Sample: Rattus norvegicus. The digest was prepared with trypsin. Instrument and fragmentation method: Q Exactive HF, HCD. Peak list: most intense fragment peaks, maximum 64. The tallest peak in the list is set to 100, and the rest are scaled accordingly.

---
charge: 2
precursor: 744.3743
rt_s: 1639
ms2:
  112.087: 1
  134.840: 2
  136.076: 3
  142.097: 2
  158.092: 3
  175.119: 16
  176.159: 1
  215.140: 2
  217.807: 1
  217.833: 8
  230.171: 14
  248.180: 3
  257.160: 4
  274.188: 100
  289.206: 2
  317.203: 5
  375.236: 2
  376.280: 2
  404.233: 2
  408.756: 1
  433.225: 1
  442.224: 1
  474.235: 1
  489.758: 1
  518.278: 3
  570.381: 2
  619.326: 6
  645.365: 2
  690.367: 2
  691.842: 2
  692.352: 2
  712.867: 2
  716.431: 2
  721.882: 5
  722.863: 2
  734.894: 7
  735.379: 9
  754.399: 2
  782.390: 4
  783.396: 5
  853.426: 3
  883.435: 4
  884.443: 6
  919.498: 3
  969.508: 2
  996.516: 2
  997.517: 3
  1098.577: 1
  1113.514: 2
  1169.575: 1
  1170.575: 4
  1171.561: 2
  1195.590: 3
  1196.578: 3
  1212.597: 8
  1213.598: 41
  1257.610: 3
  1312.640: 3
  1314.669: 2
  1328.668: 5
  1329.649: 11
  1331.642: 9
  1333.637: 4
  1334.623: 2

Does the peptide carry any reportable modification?
Yes. The peptide carries the following: a TMT 6/10/11-plex tag on the N-terminus.

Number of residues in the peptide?
The peptide has 11 residues.

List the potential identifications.
1. (tmt)-SSNTAYMELSR, probability 0.99

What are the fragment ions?
y1 175.119; cleaved tag 230.171; b4 619.326; b1 317.203; immonium Y 136.076; y1-NH3 158.092; b3 518.278; b6 853.426; b8 1113.514; a1 289.206; y3 375.236; b5 690.367; b2 404.233; immonium R-NH3 112.087

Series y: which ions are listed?
y1 and y3.

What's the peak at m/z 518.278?
The peak at m/z 518.278 comes from b3, that is, the first 3 residues (SSN), charge 1+.

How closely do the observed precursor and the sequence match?
With a calculated m/z of 744.3717, the error comes to +3.5 ppm.